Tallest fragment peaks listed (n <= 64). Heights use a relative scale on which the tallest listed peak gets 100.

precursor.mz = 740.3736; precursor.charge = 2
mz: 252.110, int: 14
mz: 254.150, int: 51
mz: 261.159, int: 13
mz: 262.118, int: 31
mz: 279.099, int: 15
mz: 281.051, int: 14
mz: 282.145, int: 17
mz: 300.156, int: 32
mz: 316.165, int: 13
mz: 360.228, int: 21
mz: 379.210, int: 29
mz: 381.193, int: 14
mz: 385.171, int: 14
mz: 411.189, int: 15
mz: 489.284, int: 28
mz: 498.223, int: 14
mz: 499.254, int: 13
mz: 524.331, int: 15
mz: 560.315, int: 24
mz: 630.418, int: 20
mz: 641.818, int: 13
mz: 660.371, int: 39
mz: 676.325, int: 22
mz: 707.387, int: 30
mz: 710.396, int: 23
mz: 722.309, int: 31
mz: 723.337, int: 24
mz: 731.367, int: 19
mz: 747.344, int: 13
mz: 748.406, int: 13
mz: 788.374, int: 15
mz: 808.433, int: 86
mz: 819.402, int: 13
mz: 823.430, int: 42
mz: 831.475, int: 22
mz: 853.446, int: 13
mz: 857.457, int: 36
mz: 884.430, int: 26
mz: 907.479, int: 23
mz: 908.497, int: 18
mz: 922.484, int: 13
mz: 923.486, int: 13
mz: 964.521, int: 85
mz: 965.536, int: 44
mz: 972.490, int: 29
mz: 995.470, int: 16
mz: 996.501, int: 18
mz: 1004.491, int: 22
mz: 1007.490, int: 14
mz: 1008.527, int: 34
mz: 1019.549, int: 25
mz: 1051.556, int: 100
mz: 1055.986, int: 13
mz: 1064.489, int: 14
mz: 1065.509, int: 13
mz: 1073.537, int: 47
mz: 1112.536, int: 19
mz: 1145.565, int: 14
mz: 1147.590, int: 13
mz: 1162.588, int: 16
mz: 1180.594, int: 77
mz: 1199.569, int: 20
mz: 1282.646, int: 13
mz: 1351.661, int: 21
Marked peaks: b3-H2O at 282.145, b3 at 300.156, b4-H2O at 411.189, y4 at 489.284, b5-H2O at 498.223, y5 at 560.315, y6 at 707.387, prec-H2O²⁺ at 731.367, y7 at 808.433, y9 at 964.521, y10 at 1051.556, y11-H2O at 1162.588, y11 at 1180.594
Candidate: EGIESGVTFAGWVK 0.90
Molecular formula: C68H102N16O21
Calculated monoisotopic mass: 1478.7405 Da
Share of listed intensity explained: 34%
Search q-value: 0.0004
Measured neutral mass: 1478.733 Da
Order taken from the database: E1-I3, G6-V7, G11-K14
Looks chimeric with: VLFVNEDTEVTNFGEHLVR, 3+, precursor 740.05. Ions: b3 at 360.228, y4 at 524.331, y6 at 710.396, y7 at 857.457

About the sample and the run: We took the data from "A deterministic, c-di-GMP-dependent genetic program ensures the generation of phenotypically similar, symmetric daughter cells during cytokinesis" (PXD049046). Source species: Myxococcus xanthus. Experimental condition: material: cells; treatment: biotin 100 µM and cephalexin 35 µg/ml; time: 4 h; medium: 1% CTT liquid medium; extract: streptavidin enrichment of biotinylated proteins, on-bead tryptic digest. Proteolysis: trypsin. The instrument in this experiment was Orbitrap Exploris 480; ions were fragmented by HCD.